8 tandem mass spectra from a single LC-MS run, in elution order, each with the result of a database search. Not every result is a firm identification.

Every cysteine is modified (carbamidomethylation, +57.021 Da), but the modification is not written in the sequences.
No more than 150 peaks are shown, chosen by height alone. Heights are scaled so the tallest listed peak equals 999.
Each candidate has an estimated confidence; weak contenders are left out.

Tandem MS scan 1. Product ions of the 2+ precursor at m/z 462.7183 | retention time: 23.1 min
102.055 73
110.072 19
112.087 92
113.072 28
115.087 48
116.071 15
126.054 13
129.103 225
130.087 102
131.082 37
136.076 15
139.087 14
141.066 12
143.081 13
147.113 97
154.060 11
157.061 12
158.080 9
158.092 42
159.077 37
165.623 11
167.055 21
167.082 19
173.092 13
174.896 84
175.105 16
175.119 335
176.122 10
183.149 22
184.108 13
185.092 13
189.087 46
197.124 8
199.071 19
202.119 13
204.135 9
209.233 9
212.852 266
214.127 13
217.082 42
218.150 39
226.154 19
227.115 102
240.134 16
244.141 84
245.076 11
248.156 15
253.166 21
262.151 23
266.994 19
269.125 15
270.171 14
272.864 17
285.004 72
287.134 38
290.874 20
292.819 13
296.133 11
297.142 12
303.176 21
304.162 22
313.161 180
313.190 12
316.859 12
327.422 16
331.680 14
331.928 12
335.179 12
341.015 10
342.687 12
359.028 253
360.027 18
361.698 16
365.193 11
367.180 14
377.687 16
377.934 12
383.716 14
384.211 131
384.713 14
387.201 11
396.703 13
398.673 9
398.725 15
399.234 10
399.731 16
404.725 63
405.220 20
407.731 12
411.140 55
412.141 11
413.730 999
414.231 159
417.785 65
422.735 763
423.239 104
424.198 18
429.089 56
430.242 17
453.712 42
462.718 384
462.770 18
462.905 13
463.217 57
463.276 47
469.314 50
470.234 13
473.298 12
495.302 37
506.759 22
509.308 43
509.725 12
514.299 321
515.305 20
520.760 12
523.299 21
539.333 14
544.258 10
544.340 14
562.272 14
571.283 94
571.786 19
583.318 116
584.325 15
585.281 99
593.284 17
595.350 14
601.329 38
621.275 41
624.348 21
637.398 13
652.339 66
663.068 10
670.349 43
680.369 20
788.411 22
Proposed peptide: SRS[+79.9663]PIER
Confidence: highly likely, 95%
Also possible: none
Precursor error: -0.6 ppm; Bonds covered: 4 of 6; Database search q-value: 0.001
Peak identities:
102.055	imm(E)
112.087	imm(R-NH3)
158.092	y1-NH3
175.119	y1
176.122	y1 13C
227.115	b2-NH3
244.141	b2
262.151	b5-H3PO4²⁺
287.134	y2-NH3
304.162	y2
313.161	b3-H3PO4
399.234	y3-H2O
411.140	b3
412.141	b3 13C
413.730	precursor-H3PO4²⁺
414.231	precursor-H3PO4²⁺ 13C
453.712	precursor-H2O²⁺
462.718	precursor²⁺
463.217	precursor²⁺ 13C
514.299	y4
515.305	y4 13C
523.299	b5-H3PO4
583.318	y5-H3PO4
584.325	y5-H3PO4 13C
593.284	a5
621.275	b5
652.339	b6-H3PO4

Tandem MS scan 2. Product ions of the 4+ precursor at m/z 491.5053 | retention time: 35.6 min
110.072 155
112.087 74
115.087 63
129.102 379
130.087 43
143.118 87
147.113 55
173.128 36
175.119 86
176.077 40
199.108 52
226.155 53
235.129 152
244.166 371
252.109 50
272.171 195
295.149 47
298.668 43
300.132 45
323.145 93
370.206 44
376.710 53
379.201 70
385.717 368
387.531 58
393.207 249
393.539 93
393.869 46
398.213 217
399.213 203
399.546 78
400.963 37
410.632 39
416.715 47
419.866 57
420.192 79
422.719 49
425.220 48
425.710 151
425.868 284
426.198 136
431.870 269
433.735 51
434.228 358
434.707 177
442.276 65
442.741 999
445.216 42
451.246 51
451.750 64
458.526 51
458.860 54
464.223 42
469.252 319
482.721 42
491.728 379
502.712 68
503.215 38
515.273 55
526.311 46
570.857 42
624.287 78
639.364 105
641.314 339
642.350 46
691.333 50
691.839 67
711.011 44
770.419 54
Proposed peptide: KKSSSEAKPTS[+79.9663]LGLAGGHK
Confidence: less likely, 25%
Also possible: KKSSSEAKPT[+79.9663]SLGLAGGHK (less likely, 20%); KKS[+79.9663]SSEAKPTSLGLAGGHK (less likely, 15%); KKSSS[+79.9663]EAKPTSLGLAGGHK (less likely, 15%)
The doubt is over which residue is modified.
Peak identities (best match):
110.072	imm(H)
129.102	b2²⁺
130.087	y1-NH3
147.113	y1
235.129	y5²⁺
252.109	internal-GGH
323.145	internal-AGGH
398.213	y4
469.252	y5
639.364	y7
642.350	b13-H3PO4²⁺
691.333	b13²⁺
691.839	b13²⁺ 13C

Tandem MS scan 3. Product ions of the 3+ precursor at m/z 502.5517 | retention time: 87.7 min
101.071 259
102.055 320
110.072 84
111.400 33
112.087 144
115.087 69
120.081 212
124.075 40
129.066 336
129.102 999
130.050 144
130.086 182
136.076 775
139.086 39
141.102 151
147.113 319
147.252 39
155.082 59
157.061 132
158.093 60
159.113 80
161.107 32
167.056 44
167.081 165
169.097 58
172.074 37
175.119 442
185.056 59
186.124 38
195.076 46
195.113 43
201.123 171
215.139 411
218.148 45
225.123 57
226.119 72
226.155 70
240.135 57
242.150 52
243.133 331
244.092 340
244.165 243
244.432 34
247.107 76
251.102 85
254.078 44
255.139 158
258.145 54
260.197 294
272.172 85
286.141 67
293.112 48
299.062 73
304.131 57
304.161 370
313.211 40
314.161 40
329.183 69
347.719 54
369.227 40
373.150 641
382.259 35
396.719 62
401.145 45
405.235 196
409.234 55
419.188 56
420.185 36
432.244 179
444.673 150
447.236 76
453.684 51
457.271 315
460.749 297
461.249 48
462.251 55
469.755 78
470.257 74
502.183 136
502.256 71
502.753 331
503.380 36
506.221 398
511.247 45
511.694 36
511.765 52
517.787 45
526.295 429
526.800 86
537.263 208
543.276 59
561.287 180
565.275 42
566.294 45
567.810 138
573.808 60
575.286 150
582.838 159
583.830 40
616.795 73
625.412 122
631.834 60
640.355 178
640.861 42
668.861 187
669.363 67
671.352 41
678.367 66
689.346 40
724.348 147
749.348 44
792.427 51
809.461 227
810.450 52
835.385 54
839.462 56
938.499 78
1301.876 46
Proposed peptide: EEKS[+79.9663]VEYEGDLK
Confidence: almost certain, 99%
Also possible: none
Precursor error: -0.1 ppm; Bonds covered: 5 of 11; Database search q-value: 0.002
Peak identities:
102.055	a1
129.102	y1-H2O
130.086	y1-NH3
136.076	imm(Y)
147.113	y1
260.197	y2
432.244	y4
511.247	y9-H3PO4²⁺
543.276	y5-H2O
561.287	y5
575.286	y10-H3PO4²⁺
724.348	y6
835.385	y7-H2O

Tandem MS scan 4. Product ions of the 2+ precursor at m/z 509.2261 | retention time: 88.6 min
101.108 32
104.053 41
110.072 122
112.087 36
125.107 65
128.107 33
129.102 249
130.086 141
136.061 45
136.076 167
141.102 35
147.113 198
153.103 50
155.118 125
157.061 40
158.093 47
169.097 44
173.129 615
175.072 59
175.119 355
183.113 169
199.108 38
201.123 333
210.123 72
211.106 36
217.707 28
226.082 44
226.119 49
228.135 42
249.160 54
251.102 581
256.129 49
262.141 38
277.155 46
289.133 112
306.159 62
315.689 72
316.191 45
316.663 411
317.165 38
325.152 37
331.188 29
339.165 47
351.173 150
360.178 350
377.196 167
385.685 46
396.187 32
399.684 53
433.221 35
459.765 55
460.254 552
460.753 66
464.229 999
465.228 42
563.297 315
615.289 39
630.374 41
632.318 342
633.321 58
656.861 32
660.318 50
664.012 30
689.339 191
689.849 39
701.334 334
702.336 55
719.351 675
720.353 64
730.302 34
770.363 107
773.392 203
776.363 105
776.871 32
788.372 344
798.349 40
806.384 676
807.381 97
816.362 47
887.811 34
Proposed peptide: LSSS[+79.9663]VSAMR
Confidence: almost certain, 99%
Also possible: none
Precursor error: +1.4 ppm; Bonds covered: 7 of 8; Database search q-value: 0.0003
Peak identities:
104.053	imm(M)
112.087	imm(R-NH3)
157.061	internal-SS-H2O
158.093	y1-NH3
173.129	a2
175.072	internal-SS
175.119	y1
183.113	b2-H2O
201.123	b2
289.133	y2-NH3
306.159	y2
316.663	y6-H3PO4²⁺
317.165	y6-H3PO4²⁺ 13C
360.178	y7-H3PO4²⁺
377.196	y3
464.229	y4
465.228	y4 13C
563.297	y5
632.318	y6-H3PO4
633.321	y6-H3PO4 13C
719.351	y7-H3PO4
720.353	y7-H3PO4 13C
730.302	y6
806.384	y8-H3PO4
807.381	y8-H3PO4 13C

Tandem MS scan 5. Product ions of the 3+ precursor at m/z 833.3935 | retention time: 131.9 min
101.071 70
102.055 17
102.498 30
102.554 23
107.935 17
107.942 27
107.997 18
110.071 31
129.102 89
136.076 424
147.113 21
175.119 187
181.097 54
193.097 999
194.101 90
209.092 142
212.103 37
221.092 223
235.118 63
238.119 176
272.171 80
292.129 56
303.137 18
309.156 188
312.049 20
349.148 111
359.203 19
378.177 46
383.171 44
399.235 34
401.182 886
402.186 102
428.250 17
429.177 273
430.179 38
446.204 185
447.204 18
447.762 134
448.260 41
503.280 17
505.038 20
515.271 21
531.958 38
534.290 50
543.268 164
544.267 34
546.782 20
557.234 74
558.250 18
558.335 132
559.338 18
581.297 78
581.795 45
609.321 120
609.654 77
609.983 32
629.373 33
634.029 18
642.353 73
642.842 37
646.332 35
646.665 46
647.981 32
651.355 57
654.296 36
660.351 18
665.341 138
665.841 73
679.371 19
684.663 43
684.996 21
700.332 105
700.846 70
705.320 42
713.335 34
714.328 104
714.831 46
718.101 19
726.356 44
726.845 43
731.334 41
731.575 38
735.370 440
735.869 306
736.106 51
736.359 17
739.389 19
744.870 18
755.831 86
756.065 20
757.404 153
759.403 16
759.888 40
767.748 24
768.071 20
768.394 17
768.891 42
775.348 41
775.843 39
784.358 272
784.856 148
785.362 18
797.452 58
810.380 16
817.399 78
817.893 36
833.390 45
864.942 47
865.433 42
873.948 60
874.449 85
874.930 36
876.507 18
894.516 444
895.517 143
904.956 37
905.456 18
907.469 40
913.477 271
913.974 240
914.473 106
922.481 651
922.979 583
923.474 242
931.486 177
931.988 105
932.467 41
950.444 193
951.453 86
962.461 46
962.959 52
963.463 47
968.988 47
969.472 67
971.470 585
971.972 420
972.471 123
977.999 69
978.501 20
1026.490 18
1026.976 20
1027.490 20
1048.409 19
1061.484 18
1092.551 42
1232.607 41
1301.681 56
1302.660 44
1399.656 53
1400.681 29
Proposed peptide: [-17.0265]-QPGYQPPNPHPGPSS[+79.9663]PPAAPASKR
Confidence: more likely than not, 75%
Also possible: [-17.0265]-QPGYQPPNPHPGPS[+79.9663]SPPAAPASKR (less likely, 15%)
The doubt is over which residue is modified.
Peak identities (best match):
101.071	imm(Q)
110.071	imm(H)
136.076	imm(Y)
175.119	y1
181.097	a2
209.092	b2
238.119	a3
309.156	internal-PPN
349.148	internal-GYQ
399.235	y8²⁺
401.182	a4
402.186	a4 13C
429.177	b4
430.179	b4 13C
446.204	internal-PGYQ
447.204	internal-PGYQ 13C
447.762	y9²⁺
448.260	y9²⁺ 13C
543.268	internal-PPNPH
544.267	internal-PPNPH 13C
557.234	b5
558.335	y5
559.338	y5 13C
629.373	y6
651.355	y14-H3PO4²⁺
700.332	y14²⁺
817.399	y16²⁺
833.390	precursor³⁺
873.948	y18-H3PO4²⁺
874.449	y18-H3PO4²⁺ 13C
876.507	y9-H2O
894.516	y9
895.517	y9 13C
922.481	y19-H3PO4²⁺
922.979	y19-H3PO4²⁺ 13C
923.474	y19-H3PO4²⁺ 13C2
962.461	y19-H2O²⁺
962.959	y19-H2O²⁺ 13C
963.463	y19-H2O²⁺ 13C2
971.470	y19²⁺
971.972	y19²⁺ 13C
972.471	y19²⁺ 13C2
1026.490	y20-H2O²⁺
1026.976	y20-NH3²⁺

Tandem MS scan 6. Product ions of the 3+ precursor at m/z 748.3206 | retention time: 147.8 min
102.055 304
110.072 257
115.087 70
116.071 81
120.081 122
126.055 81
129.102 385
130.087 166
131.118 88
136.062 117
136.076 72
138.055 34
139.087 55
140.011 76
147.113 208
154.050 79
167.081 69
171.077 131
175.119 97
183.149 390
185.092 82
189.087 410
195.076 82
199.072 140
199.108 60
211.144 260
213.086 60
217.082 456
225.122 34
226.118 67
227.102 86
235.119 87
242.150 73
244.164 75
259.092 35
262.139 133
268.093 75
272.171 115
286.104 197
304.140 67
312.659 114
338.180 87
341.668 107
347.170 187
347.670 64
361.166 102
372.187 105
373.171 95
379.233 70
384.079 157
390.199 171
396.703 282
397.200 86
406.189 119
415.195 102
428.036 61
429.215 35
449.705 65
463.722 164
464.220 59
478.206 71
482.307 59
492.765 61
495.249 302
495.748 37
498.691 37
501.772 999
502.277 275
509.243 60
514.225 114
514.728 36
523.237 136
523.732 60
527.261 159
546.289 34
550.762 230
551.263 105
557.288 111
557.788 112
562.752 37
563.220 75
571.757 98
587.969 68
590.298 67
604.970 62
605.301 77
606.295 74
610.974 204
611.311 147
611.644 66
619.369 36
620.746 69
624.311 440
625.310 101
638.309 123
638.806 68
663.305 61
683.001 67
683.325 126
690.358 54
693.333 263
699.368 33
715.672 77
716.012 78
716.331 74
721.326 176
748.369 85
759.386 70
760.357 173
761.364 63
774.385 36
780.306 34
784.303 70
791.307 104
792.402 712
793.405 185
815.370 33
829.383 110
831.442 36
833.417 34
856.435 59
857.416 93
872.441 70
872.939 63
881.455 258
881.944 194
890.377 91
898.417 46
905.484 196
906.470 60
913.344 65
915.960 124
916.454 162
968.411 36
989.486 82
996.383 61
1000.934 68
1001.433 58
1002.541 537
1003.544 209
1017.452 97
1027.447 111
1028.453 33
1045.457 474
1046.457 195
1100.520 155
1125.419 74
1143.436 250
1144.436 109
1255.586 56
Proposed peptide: SES[+79.9663]PFRETEPLVS[+79.9663]PHQDK
Confidence: highly likely, 95%
Also possible: S[+79.9663]ESPFRETEPLVS[+79.9663]PHQDK (less likely, 5%)
The doubt is over which residue is modified.
Precursor error: +2.5 ppm; Bonds covered: 13 of 17; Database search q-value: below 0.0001
Peak identities (best match):
102.055	imm(E)
110.072	imm(H)
120.081	imm(F)
129.102	y1-H2O
130.087	y1-NH3
147.113	y1
183.149	internal-PL-CO
189.087	a2
199.072	b2-H2O
199.108	internal-EP-CO
211.144	internal-PL
217.082	b2
227.102	internal-EP
235.119	internal-PH
262.139	y2
286.104	b3-H3PO4
312.659	y5²⁺
347.170	y6-H3PO4²⁺
347.670	y6-H3PO4²⁺ 13C
372.187	y3-H2O
373.171	y3-NH3
384.079	b3
390.199	y3
396.703	y7-H3PO4²⁺
478.206	internal-PHQD
498.691	b8-H2O²⁺
501.772	y9-H3PO4²⁺
502.277	y9-H3PO4²⁺ 13C
509.243	y4-H2O
523.237	b9-H3PO4²⁺
527.261	y4
550.762	y9²⁺
551.263	y9²⁺ 13C
563.220	b9-H2O²⁺
571.757	b10-H3PO4²⁺
606.295	y5-H2O
620.746	b10²⁺
624.311	y5
625.310	y5 13C
693.333	y6-H3PO4
721.326	y12-H2O²⁺
759.386	y13-H3PO4²⁺
760.357	internal-PFRETE
761.364	internal-PFRETE 13C
784.303	b6
791.307	y6
792.402	y7-H3PO4
793.405	y7-H3PO4 13C
815.370	b7-H3PO4
881.455	y15-H3PO4²⁺
890.377	y7
905.484	y8-H3PO4
913.344	b7
996.383	b8-H2O
1002.541	y9-H3PO4
1003.544	y9-H3PO4 13C
1045.457	b9-H3PO4
1046.457	b9-H3PO4 13C
1100.520	y9
1125.419	b9-H2O
1143.436	b9
1144.436	b9 13C
1255.586	b11-H3PO4

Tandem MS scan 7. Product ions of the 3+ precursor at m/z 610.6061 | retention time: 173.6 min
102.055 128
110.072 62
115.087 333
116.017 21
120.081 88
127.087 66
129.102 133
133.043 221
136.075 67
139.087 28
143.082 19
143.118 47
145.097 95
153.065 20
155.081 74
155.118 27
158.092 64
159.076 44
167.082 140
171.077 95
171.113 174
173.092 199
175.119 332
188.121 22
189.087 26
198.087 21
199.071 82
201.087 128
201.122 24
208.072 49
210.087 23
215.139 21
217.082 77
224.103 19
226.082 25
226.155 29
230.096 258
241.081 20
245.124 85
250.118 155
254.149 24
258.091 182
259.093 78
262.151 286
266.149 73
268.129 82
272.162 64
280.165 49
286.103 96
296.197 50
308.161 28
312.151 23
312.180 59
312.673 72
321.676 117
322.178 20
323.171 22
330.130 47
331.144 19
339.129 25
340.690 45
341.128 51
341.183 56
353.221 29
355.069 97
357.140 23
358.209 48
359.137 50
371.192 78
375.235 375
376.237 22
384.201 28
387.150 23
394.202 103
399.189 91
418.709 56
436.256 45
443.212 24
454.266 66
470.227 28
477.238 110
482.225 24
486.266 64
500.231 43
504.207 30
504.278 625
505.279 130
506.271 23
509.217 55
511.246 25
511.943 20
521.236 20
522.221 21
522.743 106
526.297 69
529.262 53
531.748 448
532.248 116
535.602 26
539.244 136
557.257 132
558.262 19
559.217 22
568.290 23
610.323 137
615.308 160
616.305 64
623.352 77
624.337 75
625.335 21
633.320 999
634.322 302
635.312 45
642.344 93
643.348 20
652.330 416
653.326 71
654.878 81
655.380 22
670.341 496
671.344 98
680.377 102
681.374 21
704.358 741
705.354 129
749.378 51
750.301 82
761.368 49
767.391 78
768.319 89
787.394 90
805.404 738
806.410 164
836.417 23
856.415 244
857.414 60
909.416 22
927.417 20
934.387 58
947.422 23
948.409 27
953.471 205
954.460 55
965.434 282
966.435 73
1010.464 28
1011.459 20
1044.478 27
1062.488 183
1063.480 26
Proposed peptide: LGTS[+79.9663]ESLPCTAEELSR
Confidence: more likely than not, 65%
Also possible: LGTSES[+79.9663]LPCTAEELSR (less likely, 30%); LGT[+79.9663]SESLPCTAEELSR (less likely, 5%)
The doubt is over which residue is modified.
Peak identities (best match):
102.055	imm(E)
133.043	imm(C(cam))
143.118	a2
145.097	internal-TA-CO
155.081	internal-TA-H2O
158.092	y1-NH3
159.076	internal-GT
171.113	b2
173.092	internal-TA
175.119	y1
188.121	y3²⁺
189.087	internal-ES-CO
199.071	internal-ES-H2O
201.087	internal-AE
201.122	internal-SL
217.082	internal-ES
230.096	internal-PC-CO
241.081	internal-EE-H2O
245.124	y2-NH3
254.149	b3-H2O
258.091	internal-PC
259.093	internal-EE
262.151	y2
272.162	b3
308.161	y5-H2O²⁺
330.130	internal-AEE
341.128	internal-PCT-H2O
341.183	b4-H3PO4
358.209	y3-NH3
359.137	internal-PCT
375.235	y3
376.237	y3 13C
394.202	y7-H2O²⁺
443.212	internal-AEEL
470.227	b5-H3PO4
486.266	y4-H2O
504.278	y4
505.279	y4 13C
522.743	y9-H2O²⁺
531.748	y9²⁺
532.248	y9²⁺ 13C
557.257	b6-H3PO4
558.262	b6-H3PO4 13C
559.217	internal-PCTAE
615.308	y5-H2O
616.305	y5-H2O 13C
633.320	y5
634.322	y5 13C
670.341	b7-H3PO4
671.344	b7-H3PO4 13C
704.358	y6
750.301	b7-H2O
767.391	b8-H3PO4
768.319	b7
787.394	y7-H2O
805.404	y7
806.410	y7 13C
927.417	b9-H3PO4
947.422	y8-H2O
948.409	y8-NH3
965.434	y8
966.435	y8 13C
1044.478	y9-H2O
1062.488	y9

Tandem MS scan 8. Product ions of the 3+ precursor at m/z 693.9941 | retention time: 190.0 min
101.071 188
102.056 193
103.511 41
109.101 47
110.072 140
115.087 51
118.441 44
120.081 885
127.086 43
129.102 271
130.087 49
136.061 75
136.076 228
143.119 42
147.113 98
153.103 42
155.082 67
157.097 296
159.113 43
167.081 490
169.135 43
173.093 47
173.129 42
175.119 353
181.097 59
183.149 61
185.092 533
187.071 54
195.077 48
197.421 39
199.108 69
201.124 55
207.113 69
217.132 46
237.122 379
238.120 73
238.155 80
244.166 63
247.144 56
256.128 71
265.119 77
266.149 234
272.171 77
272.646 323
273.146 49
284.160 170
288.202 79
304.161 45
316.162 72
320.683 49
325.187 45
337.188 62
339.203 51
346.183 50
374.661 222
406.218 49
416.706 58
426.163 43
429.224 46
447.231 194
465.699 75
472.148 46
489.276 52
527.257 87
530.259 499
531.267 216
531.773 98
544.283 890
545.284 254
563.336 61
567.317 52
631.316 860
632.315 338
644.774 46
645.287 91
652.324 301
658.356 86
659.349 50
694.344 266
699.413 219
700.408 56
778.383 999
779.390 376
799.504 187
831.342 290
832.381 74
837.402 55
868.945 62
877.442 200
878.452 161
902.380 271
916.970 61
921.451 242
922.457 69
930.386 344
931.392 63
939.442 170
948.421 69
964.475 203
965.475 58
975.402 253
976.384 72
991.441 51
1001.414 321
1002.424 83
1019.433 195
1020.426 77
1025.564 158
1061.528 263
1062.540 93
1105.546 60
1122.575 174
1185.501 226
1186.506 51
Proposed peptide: [-17.0265]-QAPFRS[+79.9663]PTAPSVFSPTGNR
Confidence: almost certain, 98%
Also possible: none
Precursor error: +1.4 ppm; Bonds covered: 8 of 18; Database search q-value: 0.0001
Peak identities:
101.071	imm(Q)
120.081	imm(F)
155.082	a2
157.097	internal-PS-CO
167.081	internal-PS-H2O
173.093	internal-TA
175.119	y1
181.097	internal-PT-H2O
185.092	internal-PS
199.108	internal-PT
238.120	internal-APS-H2O
247.144	internal-VF
256.128	internal-APS
266.149	internal-PSV-H2O
272.646	y5²⁺
273.146	y5²⁺ 13C
284.160	internal-PSV
316.162	y6²⁺
346.183	y3
429.224	y4-H2O
447.231	y4
465.699	b8-H2O²⁺
527.257	y5-NH3
544.283	y5
545.284	y5 13C
631.316	y6
632.315	y6 13C
652.324	b6-H3PO4
778.383	y7
779.390	y7 13C
921.451	b9-H3PO4
922.457	b9-H3PO4 13C
930.386	b8-H2O
931.392	b8-H2O 13C
964.475	y9
965.475	y9 13C
991.441	a9
1001.414	b9-H2O
1002.424	b9-H2O 13C
1019.433	b9
1061.528	y10
1062.540	y10 13C
1105.546	b11-H3PO4
1185.501	b11-H2O
1186.506	b11-H2O 13C

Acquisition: Sampled organism(s): Homo sapiens. Recorded for this sample: health: multiple myeloma; strain: AMO-1; extract: phosphopeptide enrichment (Fe3+-IMAC). Peptides were generated by digestion with trypsin. Acquired on Q Exactive Plus with HCD.